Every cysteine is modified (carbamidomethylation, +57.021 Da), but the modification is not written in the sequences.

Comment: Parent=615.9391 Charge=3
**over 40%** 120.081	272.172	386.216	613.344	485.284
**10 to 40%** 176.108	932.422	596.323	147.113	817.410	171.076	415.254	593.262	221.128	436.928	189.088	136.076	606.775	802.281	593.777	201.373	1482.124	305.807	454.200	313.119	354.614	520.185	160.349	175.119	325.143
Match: FTTSASDGFDGM(ox)QVNPR
Confidence: probable, 90%
Share of listed intensity explained: 58%
Bond coverage: 6 of 16
From protein: DNA, SC005 (AO090005001484, Q2UPW2)
Position in protein: 476-492
Stretches of unproven order: F1-F9, D10-M12
Assignments: {"175.119": "y1", "272.172": "y2", "386.216": "y3", "485.284": "y4", "613.344": "y5", "932.422": "y8", "221.128": "a2", "171.076": "int. TS-H2O", "189.088": "int. TS", "120.081": "Imm-F"}

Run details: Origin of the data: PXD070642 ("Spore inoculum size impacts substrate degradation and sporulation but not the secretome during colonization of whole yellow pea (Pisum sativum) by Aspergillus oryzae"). Species in the dataset: Lathyrus oleraceus and Aspergillus oryzae RIB40. The sample: material: aqueous extract of colonized pea; time: 7 days; medium: whole yellow pea (solid-state fermentation). The peptides come from proteins digested with trypsin. Note that the instrument was Orbitrap Exploris 480.